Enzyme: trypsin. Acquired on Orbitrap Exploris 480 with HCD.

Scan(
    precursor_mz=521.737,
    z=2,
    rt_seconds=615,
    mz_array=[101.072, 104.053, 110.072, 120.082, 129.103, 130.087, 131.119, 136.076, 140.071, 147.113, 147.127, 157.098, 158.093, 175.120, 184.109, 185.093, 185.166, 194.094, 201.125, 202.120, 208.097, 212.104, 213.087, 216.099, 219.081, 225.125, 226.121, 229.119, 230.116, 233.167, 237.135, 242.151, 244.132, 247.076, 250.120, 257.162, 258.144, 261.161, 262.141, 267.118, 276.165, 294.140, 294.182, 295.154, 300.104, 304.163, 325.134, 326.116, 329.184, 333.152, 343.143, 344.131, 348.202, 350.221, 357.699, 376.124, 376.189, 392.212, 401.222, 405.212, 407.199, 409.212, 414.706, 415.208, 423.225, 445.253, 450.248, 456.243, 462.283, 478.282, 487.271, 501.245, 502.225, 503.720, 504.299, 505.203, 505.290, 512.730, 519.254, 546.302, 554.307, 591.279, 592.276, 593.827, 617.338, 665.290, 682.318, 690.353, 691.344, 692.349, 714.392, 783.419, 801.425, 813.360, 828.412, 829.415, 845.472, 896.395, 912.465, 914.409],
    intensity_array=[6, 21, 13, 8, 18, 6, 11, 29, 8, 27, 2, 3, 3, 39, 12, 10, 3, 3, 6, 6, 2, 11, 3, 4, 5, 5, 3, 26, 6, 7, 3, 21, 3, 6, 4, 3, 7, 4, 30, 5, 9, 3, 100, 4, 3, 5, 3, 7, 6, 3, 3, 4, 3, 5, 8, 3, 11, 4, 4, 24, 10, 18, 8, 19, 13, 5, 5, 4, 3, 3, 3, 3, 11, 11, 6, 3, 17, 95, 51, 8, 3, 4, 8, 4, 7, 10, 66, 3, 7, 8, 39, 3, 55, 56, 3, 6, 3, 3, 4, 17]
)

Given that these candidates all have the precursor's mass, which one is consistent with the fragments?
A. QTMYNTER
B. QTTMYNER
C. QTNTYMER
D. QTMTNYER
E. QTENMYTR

A fits best. Matching the b and y ions to the spectrum gives 8 for A, 5 for B, 5 for C, 6 for D and 5 for E.

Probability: 0.99
Interpreted peaks: 175.12 is y1; 304.16 is y2; 405.21 is y3; 519.25 is y4; 682.32 is y5; 813.36 is y6; 914.41 is y7; 230.12 is b2; 158.09 is y1-NH3; 501.25 is y4-H2O; 502.23 is y4-NH3; 665.29 is y5-NH3; 333.15 is y5-NH3^2; 896.40 is y7-H2O; 212.10 is b2-H2O; 213.09 is b2-NH3; 343.14 is b3-H2O; 344.13 is b3-NH3; 101.07 is a1; 202.12 is a2; 512.73 is parent-H2O^2; 104.05 is imm(M); 136.08 is imm(Y)